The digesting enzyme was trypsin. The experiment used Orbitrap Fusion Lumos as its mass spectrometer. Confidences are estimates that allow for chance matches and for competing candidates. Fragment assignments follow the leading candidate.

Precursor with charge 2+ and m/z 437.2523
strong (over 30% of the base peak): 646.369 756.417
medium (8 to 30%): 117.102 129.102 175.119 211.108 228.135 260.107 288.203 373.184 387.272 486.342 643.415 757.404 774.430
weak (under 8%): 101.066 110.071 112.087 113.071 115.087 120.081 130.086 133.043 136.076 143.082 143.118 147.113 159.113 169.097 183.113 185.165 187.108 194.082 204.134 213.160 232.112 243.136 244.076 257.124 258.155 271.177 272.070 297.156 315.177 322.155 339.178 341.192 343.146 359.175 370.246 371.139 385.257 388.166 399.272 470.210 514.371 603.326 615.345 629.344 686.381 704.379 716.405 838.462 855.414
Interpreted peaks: R-NH3 immonium = 112.087; C(cam) immonium = 133.043; y1 = 175.119; VI-CO internal = 185.165; b2-NH3 = 211.108; VI internal = 213.160; b2 = 228.135; C[Carbamidomethyl]V-CO internal = 232.112; C[Carbamidomethyl]V internal = 260.107; y2-NH3 = 271.177; y2 = 288.203; y5-NH3++ = 315.177; C[Carbamidomethyl]VV internal = 359.175; y3-NH3 = 370.246; b3-NH3 = 371.139; y3 = 387.272; b3 = 388.166; b4-NH3 = 470.210; y4 = 486.342; y5-NH3 = 629.344; y5 = 646.369; y6-NH3 = 757.404; y6 = 774.430
Candidates, best first: {"VQC[Carbamidomethyl]VVIR": 0.99}
Mods: carbamidomethylation on C3
Calculated mass: 872.4902 Da
Protein match: 3-hydroxyisobutyryl-CoA hydrolase, mitochondrial (g.31990, A0A1B6H0K1)
Position in protein: 78-84
Order taken from the database: none